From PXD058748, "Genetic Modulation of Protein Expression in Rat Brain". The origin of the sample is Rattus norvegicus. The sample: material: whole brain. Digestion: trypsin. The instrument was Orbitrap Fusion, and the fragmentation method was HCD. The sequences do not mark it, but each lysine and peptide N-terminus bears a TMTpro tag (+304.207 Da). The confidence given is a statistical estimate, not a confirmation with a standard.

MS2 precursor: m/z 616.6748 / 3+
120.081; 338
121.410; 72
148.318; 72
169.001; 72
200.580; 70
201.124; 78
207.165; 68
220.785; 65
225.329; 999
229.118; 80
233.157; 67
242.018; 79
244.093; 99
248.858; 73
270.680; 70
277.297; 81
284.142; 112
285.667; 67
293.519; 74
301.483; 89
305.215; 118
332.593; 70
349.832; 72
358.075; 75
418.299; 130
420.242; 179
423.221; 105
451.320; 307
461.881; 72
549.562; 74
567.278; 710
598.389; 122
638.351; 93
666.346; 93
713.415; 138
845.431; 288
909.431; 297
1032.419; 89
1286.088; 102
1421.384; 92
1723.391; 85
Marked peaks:
mz,ion
451.320,y1+
598.389,y2+
713.415,y3+
420.242,b1+
567.278,b2+
666.346,b3+
909.431,b5+
845.431,b5-CH4SO+
638.351,a3+
120.081,imm(F)
305.215,tag ion
Candidate sequences:
1. DM(+15.99)VQDLLDFK (high)
Modifications: oxidation on M2 | Theoretical neutral mass: 1846.9996 Da | Protein match: Cullin-4A (Cul4a, B2RYJ3) | Species: Rattus norvegicus